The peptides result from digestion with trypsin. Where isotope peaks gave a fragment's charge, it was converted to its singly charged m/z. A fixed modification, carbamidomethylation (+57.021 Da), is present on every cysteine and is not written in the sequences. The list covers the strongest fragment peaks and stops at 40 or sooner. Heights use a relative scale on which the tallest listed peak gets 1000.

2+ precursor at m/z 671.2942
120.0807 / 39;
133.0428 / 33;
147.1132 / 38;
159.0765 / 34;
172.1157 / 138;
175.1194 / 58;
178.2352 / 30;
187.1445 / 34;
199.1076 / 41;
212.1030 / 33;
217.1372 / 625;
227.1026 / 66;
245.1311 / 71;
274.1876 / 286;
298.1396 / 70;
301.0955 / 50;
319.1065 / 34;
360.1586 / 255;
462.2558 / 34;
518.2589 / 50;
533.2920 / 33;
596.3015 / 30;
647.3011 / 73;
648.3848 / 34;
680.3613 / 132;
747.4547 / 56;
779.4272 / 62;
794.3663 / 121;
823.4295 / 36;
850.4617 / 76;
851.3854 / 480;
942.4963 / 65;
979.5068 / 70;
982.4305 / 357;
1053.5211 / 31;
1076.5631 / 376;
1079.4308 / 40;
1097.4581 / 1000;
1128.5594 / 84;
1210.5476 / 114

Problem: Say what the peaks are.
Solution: 1097.4581 [y9]; 217.1372 [a2]; 851.3854 [y7]; 982.4305 [y8]; 274.1876 [y2]; 360.1586 [b3]; 794.3663 [y6]; 1210.5476 [y10]; 647.3011 [y5]; 245.1311 [b2]; 175.1194 [y1]; 518.2589 [y4]; 120.0807 [imm(F)]

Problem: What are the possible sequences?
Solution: MIDMGFEEDVR
Chance of being right: 0.99
Runners-up: none

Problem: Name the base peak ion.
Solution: The ion y9 gives the peak at m/z 1097.4581; it corresponds to the last 9 residues (DMGFEEDVR), charge 1+.

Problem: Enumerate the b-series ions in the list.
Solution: b2 and b3.